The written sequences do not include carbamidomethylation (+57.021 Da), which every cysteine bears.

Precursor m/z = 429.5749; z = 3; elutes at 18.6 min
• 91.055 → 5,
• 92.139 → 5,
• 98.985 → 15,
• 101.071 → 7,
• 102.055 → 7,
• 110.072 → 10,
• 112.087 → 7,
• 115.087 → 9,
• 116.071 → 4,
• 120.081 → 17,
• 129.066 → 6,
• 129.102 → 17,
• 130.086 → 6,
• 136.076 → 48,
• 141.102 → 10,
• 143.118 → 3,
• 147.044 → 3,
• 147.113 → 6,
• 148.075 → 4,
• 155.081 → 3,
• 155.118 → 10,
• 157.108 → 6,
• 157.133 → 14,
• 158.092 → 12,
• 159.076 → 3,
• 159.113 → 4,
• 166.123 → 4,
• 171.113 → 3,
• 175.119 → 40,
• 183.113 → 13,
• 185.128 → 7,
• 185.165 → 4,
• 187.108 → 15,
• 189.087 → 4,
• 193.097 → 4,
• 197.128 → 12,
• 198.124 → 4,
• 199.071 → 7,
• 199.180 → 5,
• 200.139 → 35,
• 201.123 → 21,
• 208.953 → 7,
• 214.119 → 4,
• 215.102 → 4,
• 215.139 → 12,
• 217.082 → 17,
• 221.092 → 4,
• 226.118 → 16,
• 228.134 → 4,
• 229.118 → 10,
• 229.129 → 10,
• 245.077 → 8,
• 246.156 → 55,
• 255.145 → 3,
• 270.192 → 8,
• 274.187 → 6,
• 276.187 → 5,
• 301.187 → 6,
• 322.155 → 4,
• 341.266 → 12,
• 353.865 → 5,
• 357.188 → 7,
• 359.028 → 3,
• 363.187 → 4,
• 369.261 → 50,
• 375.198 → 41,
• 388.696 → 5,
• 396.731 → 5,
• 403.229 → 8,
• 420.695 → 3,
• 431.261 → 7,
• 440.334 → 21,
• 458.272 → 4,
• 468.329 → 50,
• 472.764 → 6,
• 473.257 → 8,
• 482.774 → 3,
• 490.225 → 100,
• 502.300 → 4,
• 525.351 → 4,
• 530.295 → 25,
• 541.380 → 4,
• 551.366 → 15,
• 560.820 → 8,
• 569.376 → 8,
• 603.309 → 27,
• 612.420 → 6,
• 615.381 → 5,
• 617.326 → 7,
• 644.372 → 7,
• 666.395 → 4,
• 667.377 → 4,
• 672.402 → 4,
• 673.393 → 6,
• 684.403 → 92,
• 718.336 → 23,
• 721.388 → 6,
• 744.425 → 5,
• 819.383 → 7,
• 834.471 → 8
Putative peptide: RLVVTDIDEAR, 99%
PTMs: none
Molecular formula: C54H95N17O19
Mass error: +3.0 ppm
Matched intensity: 57%
Bonds covered: 9 of 10
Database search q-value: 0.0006
Order not fixed by the main ion series: R1-L2
Fragment matches:
102.055: imm. E
112.087: imm. R-NH3
157.108: y1-H2O
158.092: y1-NH3
175.119: y1
183.113: int. VT-H2O
189.087: int. TD-CO
199.071: int. TD-H2O
201.123: int. VT
217.082: int. TD
229.118: int. DI
229.129: y2-NH3
245.077: int. DE
246.156: y2
270.192: b2
276.187: b5-H2O++
341.266: a3
357.188: y3-H2O
369.261: b3
375.198: y3
440.334: a4
468.329: b4
490.225: y4
541.380: a5
551.366: b5-H2O
569.376: b5
603.309: y5
666.395: b6-H2O
667.377: b6-NH3
684.403: b6
718.336: y6
819.383: y7

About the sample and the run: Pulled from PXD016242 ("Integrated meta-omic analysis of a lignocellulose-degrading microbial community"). Conditions of this sample: organism: SEM1b microbial consortium (Ruminiclostridium thermocellum, Coprothermobacter proteolyticus, Methanothermobacter thermautotrophicus and others); material: cells from culture; medium: spruce cellulose medium; time: 38 h. Peptides were produced with trypsin as the protease. Peptides were fragmented with HCD and the spectra were recorded on Q Exactive.